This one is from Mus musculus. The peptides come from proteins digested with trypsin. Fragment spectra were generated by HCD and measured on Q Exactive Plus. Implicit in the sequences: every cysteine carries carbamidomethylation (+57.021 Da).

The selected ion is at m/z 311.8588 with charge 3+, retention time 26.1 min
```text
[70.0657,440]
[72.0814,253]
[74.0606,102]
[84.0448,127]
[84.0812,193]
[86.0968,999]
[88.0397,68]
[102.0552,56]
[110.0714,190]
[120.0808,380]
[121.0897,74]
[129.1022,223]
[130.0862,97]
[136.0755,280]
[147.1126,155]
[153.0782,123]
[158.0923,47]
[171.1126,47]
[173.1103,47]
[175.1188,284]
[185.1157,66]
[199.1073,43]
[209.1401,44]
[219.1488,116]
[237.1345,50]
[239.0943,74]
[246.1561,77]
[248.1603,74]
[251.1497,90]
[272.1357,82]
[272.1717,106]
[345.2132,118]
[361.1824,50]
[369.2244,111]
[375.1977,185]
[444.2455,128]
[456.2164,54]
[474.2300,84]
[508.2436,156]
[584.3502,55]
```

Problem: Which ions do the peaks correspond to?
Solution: 175.1188: y1 +R | 272.1717: y2 +P | 369.2244: y3 +P | 185.1157: y3++ | 584.3502: y5 +SK | 251.1497: b2 +LH | 158.0923: y1-NH3 | 209.1401: HV-CO internal | 237.1345: HV internal | 70.0657: imm(P) | 72.0814: imm(V) | 84.0812: imm(K-NH3) | 86.0968: imm(L/I) | 110.0714: imm(H)

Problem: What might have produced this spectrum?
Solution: LHVSKPPR
Match confidence: probable, 95%

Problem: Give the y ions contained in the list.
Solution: y1, y2, y3 and y5.